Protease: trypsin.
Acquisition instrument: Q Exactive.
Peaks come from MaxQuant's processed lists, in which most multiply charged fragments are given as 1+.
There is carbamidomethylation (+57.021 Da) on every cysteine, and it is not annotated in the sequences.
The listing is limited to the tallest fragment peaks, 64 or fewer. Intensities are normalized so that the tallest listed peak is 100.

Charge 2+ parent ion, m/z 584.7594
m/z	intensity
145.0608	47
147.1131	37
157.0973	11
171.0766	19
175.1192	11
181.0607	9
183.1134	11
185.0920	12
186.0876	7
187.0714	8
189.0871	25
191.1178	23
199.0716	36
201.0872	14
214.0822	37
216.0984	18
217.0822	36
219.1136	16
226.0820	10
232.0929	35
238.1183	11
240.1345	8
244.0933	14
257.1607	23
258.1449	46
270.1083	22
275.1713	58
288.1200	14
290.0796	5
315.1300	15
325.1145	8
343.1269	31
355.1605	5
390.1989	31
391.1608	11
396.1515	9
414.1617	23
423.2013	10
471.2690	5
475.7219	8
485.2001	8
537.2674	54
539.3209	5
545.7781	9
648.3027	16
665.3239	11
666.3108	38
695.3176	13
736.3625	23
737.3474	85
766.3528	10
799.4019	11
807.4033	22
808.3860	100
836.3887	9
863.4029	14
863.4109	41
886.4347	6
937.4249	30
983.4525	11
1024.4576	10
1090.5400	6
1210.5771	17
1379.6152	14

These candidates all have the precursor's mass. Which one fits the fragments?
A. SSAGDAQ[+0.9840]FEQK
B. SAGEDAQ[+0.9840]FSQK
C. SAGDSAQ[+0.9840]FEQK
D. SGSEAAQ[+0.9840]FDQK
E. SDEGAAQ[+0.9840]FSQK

Answer: D, SGSEAAQ[+0.9840]FDQK. The number of matched b and y ions is 2 for A, 3 for B, 3 for C, 11 for D and 2 for E.

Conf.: 98%
Ion assignments: 808.3860 [y7], 737.3474 [y6], 275.1713 [y2], 537.2674 [y4], 145.0608 [b2], 258.1449 [y2-NH3], 666.3108 [y5], 147.1131 [y1], 214.0822 [b3-H2O], 217.0822 [int. SE], 199.0716 [int. SE-H2O], 232.0929 [b3], 390.1989 [y3], 343.1269 [b4-H2O], 937.4249 [y8], 189.0871 [int. SE-CO], 257.1607 [y2-H2O], 414.1617 [b5-H2O], 270.1083 [int. SEA-H2O], 216.0984 [int. DQ-CO], 648.3027 [y5-H2O], 244.0933 [int. DQ], 201.0872 [int. EA], 288.1200 [int. SEA], 391.1608 [int. FDQ], 1024.4576 [y9], 485.2001 [b6-H2O]